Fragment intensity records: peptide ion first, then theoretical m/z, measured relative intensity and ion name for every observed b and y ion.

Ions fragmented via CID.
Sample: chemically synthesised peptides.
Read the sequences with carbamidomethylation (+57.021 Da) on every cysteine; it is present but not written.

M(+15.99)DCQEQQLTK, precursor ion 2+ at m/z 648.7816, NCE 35
> 248.16=34 = y2
> 263.07=17 = b2
> 309.18=1 = y5^2
> 361.24=36 = y3
> 373.71=2 = y6^2
> 423.10=22 = b3
> 437.74=1 = y7^2
> 489.30=59 = y4
> 517.75=40 = y8^2
> 551.16=27 = b4
> 575.26=11 = y9^2
> 617.36=100 = y5
> 680.20=30 = b5
> 746.40=80 = y6
> 808.26=20 = b6
> 874.46=36 = y7
> 936.32=15 = b7
> 1034.49=41 = y8
> 1049.40=33 = b8
> 1149.52=10 = y9
> 1150.45=34 = b9

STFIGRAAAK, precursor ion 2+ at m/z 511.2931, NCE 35
> 147.11=3 = y1
> 189.09=5 = b2
> 218.15=9 = y2
> 287.18=1 = y6^2
> 289.19=3 = y3
> 331.68=1 = b6^2
> 336.16=12 = b3
> 343.72=8 = y7^2
> 360.22=4 = y4
> 367.20=1 = b7^2
> 402.72=2 = b8^2
> 417.25=100 = y8^2
> 438.24=1 = b9^2
> 449.24=3 = b4
> 467.78=19 = y9^2
> 506.26=1 = b5
> 516.33=2 = y5
> 573.35=82 = y6
> 662.36=4 = b6
> 686.43=47 = y7
> 733.40=4 = b7
> 804.44=23 = b8
> 833.50=30 = y8
> 875.47=41 = b9
> 934.55=1 = y9

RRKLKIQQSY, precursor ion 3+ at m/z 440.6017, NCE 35
> 157.11=1 = b2^2
> 182.08=24 = y1
> 221.16=1 = b3^2
> 269.11=24 = y2
> 277.70=1 = b4^2
> 313.21=1 = b2
> 341.75=6 = b5^2
> 397.17=8 = y3
> 398.29=11 = b6^2
> 440.25=1 = y7^2
> 462.32=21 = b7^2
> 525.23=1 = y4
> 526.35=100 = b8^2
> 554.39=1 = b4
> 569.86=42 = b9^2
> 638.31=1 = y5
> 766.41=1 = y6
> 879.49=1 = y7
> 1007.59=1 = y8

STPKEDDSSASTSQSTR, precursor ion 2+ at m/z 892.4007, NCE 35
> 276.17=1 = y2
> 286.14=1 = b3
> 363.20=2 = y3
> 462.72=1 = y9^2
> 491.26=1 = y4
> 509.72=1 = b10^2
> 543.28=2 = b5
> 578.29=5 = y5
> 658.30=4 = b6
> 679.34=5 = y6
> 711.30=1 = b14^2
> 749.83=2 = y14^2
> 766.37=11 = y7
> 773.33=10 = b7
> 798.36=100 = y15^2
> 805.34=1 = b16^2
> 837.41=5 = y8
> 848.88=1 = y16^2
> 860.36=3 = b8
> 924.44=7 = y9
> 947.40=2 = b9
> 1011.47=31 = y10
> 1018.43=4 = b10
> 1105.46=1 = b11
> 1126.50=13 = y11
> 1206.51=1 = b12
> 1241.52=13 = y12
> 1293.54=1 = b13
> 1370.57=20 = y13
> 1421.60=1 = b14
> 1498.66=1 = y14
> 1508.63=1 = b15
> 1595.71=2 = y15
> 1609.68=1 = b16

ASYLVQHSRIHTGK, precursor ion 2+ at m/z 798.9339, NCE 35
> 305.18=34 = y3
> 322.14=17 = b3
> 400.21=5 = b7^2
> 435.22=38 = b4
> 442.24=18 = y4
> 468.26=3 = y8^2
> 521.78=7 = b9^2
> 532.29=11 = y9^2
> 534.29=27 = b5
> 555.32=15 = y5
> 578.32=3 = b10^2
> 581.83=14 = y10^2
> 638.37=14 = y11^2
> 646.85=27 = b11^2
> 662.35=9 = b6
> 697.37=36 = b12^2
> 711.43=39 = y6
> 719.90=17 = y12^2
> 725.88=52 = b13^2
> 763.42=38 = y13^2
> 886.44=13 = b8
> 935.52=100 = y8
> 1042.54=34 = b9
> 1063.58=64 = y9
> 1155.63=65 = b10
> 1162.64=23 = y10
> 1275.73=8 = y11
> 1292.69=62 = b11
> 1393.73=2 = b12
> 1450.76=4 = b13

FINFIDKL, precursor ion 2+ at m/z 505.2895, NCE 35
> 260.20=5 = y2
> 261.16=32 = b2
> 318.19=1 = y5^2
> 375.20=37 = b3
> 375.21=37 = y6^2
> 375.22=37 = y3
> 431.76=9 = y7^2
> 439.74=19 = b7^2
> 488.31=31 = y4
> 522.27=12 = b4
> 635.36=32 = b5
> 635.38=32 = y5
> 749.42=100 = y6
> 750.38=45 = b6
> 862.50=4 = y7
> 878.48=15 = b7

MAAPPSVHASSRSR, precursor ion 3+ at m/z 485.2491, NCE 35
> 175.12=8 = y1
> 203.08=13 = b2
> 253.15=1 = y4^2
> 262.15=1 = y2
> 274.12=18 = b3
> 332.18=1 = y6^2
> 371.17=4 = b4
> 396.20=2 = b8^2
> 400.71=3 = y7^2
> 418.25=36 = y3
> 431.72=2 = b9^2
> 450.24=4 = y8^2
> 468.23=12 = b5
> 475.23=5 = b10^2
> 493.76=1 = y9^2
> 505.28=1 = y4
> 518.75=1 = b11^2
> 542.29=9 = y10^2
> 555.26=1 = b6
> 590.81=100 = y11^2
> 626.33=68 = y12^2
> 640.31=3 = b13^2
> 661.85=61 = y13^2
> 791.39=1 = b8
> 800.41=1 = y7
> 862.42=1 = b9
> 899.48=1 = y8
> 949.46=1 = b10

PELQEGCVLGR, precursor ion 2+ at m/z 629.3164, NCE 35
> 227.10=39 = b2
> 232.14=20 = y2
> 302.67=1 = y5^2
> 340.19=25 = b3
> 345.22=21 = y3
> 444.29=15 = y4
> 459.73=2 = y8^2
> 468.25=24 = b4
> 516.27=16 = y9^2
> 580.79=2 = y10^2
> 597.29=33 = b5
> 604.32=14 = y5
> 654.31=4 = b6
> 661.35=94 = y6
> 790.39=86 = y7
> 814.34=5 = b7
> 913.41=11 = b8
> 918.45=72 = y8
> 1026.49=21 = b9
> 1031.53=100 = y9
> 1083.51=3 = b10
> 1160.57=12 = y10

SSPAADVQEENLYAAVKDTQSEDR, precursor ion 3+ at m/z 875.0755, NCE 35
> 272.12=1 = b3
> 290.15=1 = y2
> 317.64=1 = y5^2
> 343.16=2 = b4
> 368.17=1 = y6^2
> 414.20=6 = b5
> 419.19=1 = y3
> 489.73=4 = y8^2
> 506.22=1 = y4
> 529.23=4 = b6
> 539.26=2 = y9^2
> 610.30=13 = y11^2
> 628.29=9 = b7
> 634.28=1 = y5
> 691.83=6 = y12^2
> 735.33=3 = y6
> 756.35=5 = b8
> 805.39=6 = y14^2
> 850.35=7 = y7
> 869.92=1 = y15^2
> 885.39=1 = b9
> 934.44=36 = y16^2
> 944.95=1 = b18^2
> 978.45=3 = y8
> 998.47=82 = y17^2
> 1014.44=1 = b10
> 1048.00=50 = y18^2
> 1059.50=1 = b20^2
> 1077.52=1 = y9
> 1103.02=1 = b21^2
> 1105.51=100 = y19^2
> 1128.48=1 = b11
> 1141.03=55 = y20^2
> 1148.55=1 = y10
> 1167.54=2 = b22^2
> 1176.55=19 = y21^2
> 1219.59=1 = y11
> 1225.05=40 = b23^2
> 1225.08=40 = y22^2
> 1241.56=1 = b12
> 1404.63=1 = b13
> 1475.66=1 = b14
> 1546.70=1 = b15
> 1609.78=1 = y14
> 1645.77=1 = b16

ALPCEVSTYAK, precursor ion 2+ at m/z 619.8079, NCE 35
> 185.13=1 = b2
> 218.15=1 = y2
> 282.18=1 = b3
> 285.15=1 = y5^2
> 381.21=1 = y3
> 399.21=1 = y7^2
> 442.21=1 = b4
> 479.22=1 = y8^2
> 482.26=1 = y4
> 527.75=100 = y9^2
> 569.29=1 = y5
> 571.25=1 = b5
> 584.29=1 = y10^2
> 668.36=1 = y6
> 670.32=1 = b6
> 757.35=1 = b7
> 797.40=1 = y7
> 858.40=1 = b8
> 957.43=1 = y8
> 1021.47=1 = b9
> 1054.49=7 = y9
> 1092.50=1 = b10
> 1167.57=1 = y10

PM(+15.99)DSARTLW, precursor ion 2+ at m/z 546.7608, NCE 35
> 205.10=17 = y1
> 245.10=27 = b2
> 288.17=1 = y4^2
> 318.18=7 = y2
> 337.65=8 = b6^2
> 360.12=17 = b3
> 367.20=1 = y6^2
> 388.17=20 = b7^2
> 419.23=3 = y3
> 424.72=1 = y7^2
> 444.72=84 = b8^2
> 447.15=6 = b4
> 498.23=7 = y8^2
> 518.19=11 = b5
> 575.33=8 = y4
> 646.37=16 = y5
> 674.29=10 = b6
> 733.40=31 = y6
> 775.34=13 = b7
> 848.43=100 = y7
> 888.42=44 = b8
> 995.46=22 = y8

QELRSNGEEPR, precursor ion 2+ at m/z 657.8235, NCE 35
> 258.11=7 = b2
> 272.17=22 = y2
> 294.14=11 = y5^2
> 351.16=3 = y6^2
> 371.19=12 = b3
> 393.20=3 = b7^2
> 401.21=11 = y3
> 457.72=11 = b8^2
> 522.24=100 = b9^2
> 527.29=26 = b4
> 529.27=44 = y9^2
> 530.26=19 = y4
> 570.77=30 = b10^2
> 587.28=22 = y5
> 614.33=57 = b5
> 701.32=11 = y6
> 728.37=7 = b6
> 785.39=5 = b7
> 788.35=8 = y7
> 914.43=45 = b8
> 944.45=6 = y8
> 1043.48=20 = b9
> 1057.54=2 = y9
> 1140.53=15 = b10
> 1186.58=17 = y10

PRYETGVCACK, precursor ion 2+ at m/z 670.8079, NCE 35
> 254.16=15 = b2
> 307.14=37 = y2
> 319.14=1 = y5^2
> 324.16=1 = b5^2
> 378.18=24 = y3
> 398.18=4 = y7^2
> 417.22=5 = b3
> 462.70=1 = y8^2
> 482.22=12 = b8^2
> 517.74=4 = b9^2
> 538.21=69 = y4
> 544.23=1 = y9^2
> 546.27=47 = b4
> 597.76=7 = b10^2
> 622.28=23 = y10^2
> 637.28=10 = y5
> 647.31=15 = b5
> 694.30=15 = y6
> 704.34=16 = b6
> 795.35=38 = y7
> 803.40=100 = b7
> 924.39=5 = y8
> 963.44=15 = b8
> 1034.47=73 = b9
> 1087.45=27 = y9
> 1194.50=16 = b10
> 1243.56=1 = y10

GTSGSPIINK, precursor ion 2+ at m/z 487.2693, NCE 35
> 147.11=4 = y1
> 159.08=15 = b2
> 246.11=2 = b3
> 261.16=45 = y2
> 303.13=6 = b4
> 336.21=3 = y6^2
> 374.24=26 = y3
> 390.16=39 = b5
> 408.23=100 = y8^2
> 458.76=1 = y9^2
> 487.21=1 = b6
> 487.32=1 = y4
> 584.38=99 = y5
> 600.30=13 = b7
> 671.41=32 = y6
> 713.38=30 = b8
> 728.43=43 = y7
> 815.46=99 = y8
> 827.43=15 = b9
> 916.51=1 = y9